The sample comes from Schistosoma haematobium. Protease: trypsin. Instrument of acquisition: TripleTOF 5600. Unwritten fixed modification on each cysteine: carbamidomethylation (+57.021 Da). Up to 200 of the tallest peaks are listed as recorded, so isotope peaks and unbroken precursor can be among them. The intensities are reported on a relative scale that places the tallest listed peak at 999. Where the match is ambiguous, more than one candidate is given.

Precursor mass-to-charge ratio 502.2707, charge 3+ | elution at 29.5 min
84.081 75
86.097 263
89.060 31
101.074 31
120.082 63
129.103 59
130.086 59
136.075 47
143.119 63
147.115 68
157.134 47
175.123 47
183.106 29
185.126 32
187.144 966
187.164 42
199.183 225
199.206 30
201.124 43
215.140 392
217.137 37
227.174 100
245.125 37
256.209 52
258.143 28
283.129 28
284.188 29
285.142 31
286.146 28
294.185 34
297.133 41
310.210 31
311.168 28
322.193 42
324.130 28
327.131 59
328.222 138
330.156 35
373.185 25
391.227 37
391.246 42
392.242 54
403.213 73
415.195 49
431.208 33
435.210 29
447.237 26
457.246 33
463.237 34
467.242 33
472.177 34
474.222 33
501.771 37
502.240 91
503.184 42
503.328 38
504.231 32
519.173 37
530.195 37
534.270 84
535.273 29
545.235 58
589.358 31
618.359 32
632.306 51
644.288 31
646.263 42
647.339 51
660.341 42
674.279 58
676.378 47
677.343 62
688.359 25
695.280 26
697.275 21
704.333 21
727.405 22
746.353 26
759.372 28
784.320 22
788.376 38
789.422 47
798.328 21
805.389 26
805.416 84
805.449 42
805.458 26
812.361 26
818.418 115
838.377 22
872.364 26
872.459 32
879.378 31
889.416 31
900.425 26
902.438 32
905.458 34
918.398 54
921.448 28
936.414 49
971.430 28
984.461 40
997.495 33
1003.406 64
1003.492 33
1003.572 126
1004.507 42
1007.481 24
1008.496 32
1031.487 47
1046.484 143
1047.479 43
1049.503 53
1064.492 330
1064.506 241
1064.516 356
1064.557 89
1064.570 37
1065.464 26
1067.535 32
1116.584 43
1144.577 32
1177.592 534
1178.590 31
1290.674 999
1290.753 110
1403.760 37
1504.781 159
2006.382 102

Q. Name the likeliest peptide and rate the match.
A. TLLIGSDEREPFK (confidence 0.99)

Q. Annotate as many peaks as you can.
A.
- 147.12: y1+
- 294.19: y2+
- 391.23: y3+
- 676.38: y5+
- 805.42: y6+
- 403.21: y6++
- 1007.48: y8+
- 504.23: y8++
- 1064.51: y9+
- 1177.59: y10+
- 1290.67: y11+
- 1403.76: y12+
- 215.14: b2+
- 328.22: b3+
- 129.10: y1-H2O+
- 130.09: y1-NH3+
- 788.38: y6-NH3+
- 902.44: y7-H2O+
- 1046.48: y9-H2O+
- 310.21: b3-H2O+
- 187.14: a2+
- 199.18: internal LL-CO
- 217.14: internal PF-CO
- 227.17: internal LL
- 245.13: internal PF
- 258.14: internal IGS
- 415.20: internal ERE
- 84.08: imm K-NH3
- 86.10: imm L/I
- 120.08: imm F
- 1047.48: y9-H2O+ iso1
- 1178.59: y10+ iso1